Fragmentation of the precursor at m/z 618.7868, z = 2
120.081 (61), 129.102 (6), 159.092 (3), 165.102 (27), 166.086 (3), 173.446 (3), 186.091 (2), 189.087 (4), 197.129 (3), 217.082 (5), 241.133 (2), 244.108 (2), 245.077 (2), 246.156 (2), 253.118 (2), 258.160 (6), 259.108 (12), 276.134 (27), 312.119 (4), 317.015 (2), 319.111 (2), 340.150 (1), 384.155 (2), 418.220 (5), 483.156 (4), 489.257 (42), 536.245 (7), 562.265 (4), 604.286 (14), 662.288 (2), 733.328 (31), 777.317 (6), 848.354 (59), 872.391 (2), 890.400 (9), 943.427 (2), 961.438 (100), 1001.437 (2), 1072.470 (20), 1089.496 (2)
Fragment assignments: 246.156 -> y2; 489.257 -> y4; 604.286 -> y5; 733.328 -> y6; 848.354 -> y7; 961.438 -> y8; 1089.496 -> y9; 276.134 -> b2; 943.427 -> y8-H2O; 1072.470 -> y9-NH3; 536.245 -> y9-H2O(2+); 259.108 -> b2-NH3; 217.082 -> internal DE-CO; 244.108 -> internal GW; 245.077 -> internal DE; 120.081 -> immonium F; 159.092 -> immonium W
ID: FQIDEDGWRA
Probability correct: 99%
Formula: C55H77N15O18; Mass error: +1.6 ppm; Intensity explained: 80%; Backbone bonds with an ion: 7 of 9; Protein: Laminin subunit gamma-1 (LAMC1, P11047); Taxon: Homo sapiens; Observed mass: 1235.559 Da

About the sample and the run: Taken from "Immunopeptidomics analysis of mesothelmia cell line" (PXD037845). Taxon: Homo sapiens. HLA class I immunopeptidome of a patient-derived epithelioid mesothelioma cell line, explored to find candidate tumor antigens (cancer testis antigens, endogenous retrovirus-derived and modified peptides) for vaccines. HLA-I peptides were immunoprecipitated from one cell line and fractionated into 10 pooled RP-HPLC fractions, each analysed by LC-MS/MS. Proteolytic digestion was not part of the sample preparation. Instrument of acquisition: Orbitrap Fusion.